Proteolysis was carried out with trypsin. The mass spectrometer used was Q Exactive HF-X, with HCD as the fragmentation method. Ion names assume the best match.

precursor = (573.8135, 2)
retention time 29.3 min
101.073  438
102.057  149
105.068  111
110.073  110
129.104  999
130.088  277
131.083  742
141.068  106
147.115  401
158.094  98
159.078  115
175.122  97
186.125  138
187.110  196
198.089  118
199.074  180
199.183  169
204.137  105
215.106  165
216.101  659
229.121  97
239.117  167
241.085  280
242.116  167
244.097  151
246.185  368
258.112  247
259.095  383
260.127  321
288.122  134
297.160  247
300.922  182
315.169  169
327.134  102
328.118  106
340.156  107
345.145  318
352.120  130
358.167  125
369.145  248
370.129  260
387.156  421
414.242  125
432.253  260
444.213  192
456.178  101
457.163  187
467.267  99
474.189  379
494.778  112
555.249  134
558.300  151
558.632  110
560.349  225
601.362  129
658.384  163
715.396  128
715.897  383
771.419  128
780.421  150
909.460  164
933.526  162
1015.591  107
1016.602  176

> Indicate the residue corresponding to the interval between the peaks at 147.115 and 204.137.
Spacing 57.022 -> glycine (G), residue mass 57.021.

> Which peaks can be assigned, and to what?
y1+ at 147.115, y2+ at 204.137, y4+ at 432.253, y5+ at 560.349, y9++ at 494.778, b2+ at 159.078, b5+ at 474.189, y1-H2O+ at 129.104, y1-NH3+ at 130.088, y2-H2O+ at 186.125, y2-NH3+ at 187.110, y4-H2O+ at 414.242, b2-H2O+ at 141.068, b5-H2O+ at 456.178, a2+ at 131.083, ADEA internal at 387.156, immonium E at 102.057

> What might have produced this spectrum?
#1 SADEAIKEVGK (highly likely, 85%)
#2 SADAEIKEVGK (less likely, 10%)

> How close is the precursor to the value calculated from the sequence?
Theory gives m/z 573.8037; the error is then +17.1 ppm.

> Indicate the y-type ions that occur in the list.
y1, y2, y4, y5 and y9.

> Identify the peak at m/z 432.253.
It is y4+ at m/z 432.253: the last 4 residues (EVGK), charge 1+.

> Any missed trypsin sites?
The enzyme failed to cut after K7, giving a count of 1.